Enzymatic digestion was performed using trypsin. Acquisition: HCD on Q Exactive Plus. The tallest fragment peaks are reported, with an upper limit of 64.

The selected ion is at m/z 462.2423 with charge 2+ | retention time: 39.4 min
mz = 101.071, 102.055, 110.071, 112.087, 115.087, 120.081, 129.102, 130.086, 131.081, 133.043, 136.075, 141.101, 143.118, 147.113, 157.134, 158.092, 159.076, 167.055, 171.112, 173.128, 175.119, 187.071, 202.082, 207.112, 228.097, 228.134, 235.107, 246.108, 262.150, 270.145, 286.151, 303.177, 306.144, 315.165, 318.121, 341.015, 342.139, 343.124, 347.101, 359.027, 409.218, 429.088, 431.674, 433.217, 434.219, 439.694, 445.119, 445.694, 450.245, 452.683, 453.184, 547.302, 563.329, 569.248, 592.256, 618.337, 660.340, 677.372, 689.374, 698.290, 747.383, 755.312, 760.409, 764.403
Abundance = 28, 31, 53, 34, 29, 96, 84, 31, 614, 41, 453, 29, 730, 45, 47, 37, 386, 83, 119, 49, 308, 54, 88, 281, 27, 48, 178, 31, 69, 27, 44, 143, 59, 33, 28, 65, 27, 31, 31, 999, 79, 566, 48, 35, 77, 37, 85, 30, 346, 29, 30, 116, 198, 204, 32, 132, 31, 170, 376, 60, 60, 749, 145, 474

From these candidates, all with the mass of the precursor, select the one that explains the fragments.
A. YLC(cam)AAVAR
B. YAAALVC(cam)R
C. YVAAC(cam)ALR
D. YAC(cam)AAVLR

Candidate B. Matched fragment ions of the b and y series: 2 for A, 8 for B, 2 for C and 4 for D.

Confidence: fairly high
Peak assignments: 136.075 = immonium Y | 689.374 = y6 | 175.119 = y1 | 207.112 = a2 | 235.107 = b2 | 760.409 = y7 | 618.337 = y5 | 547.302 = y4 | 434.219 = y3 | 306.144 = b3 | 133.043 = immonium C(cam) | 158.092 = y1-NH3 | 112.087 = immonium R-NH3 | 318.121 = y2-NH3
Probable co-eluting peptide: GIGEC(cam)FSR/2 at m/z 463.21, with 171.112 = b2 | 228.134 = b3 | 262.150 = y2 | 409.218 = y3 | 569.248 = y4 | 698.290 = y5 | 755.312 = y6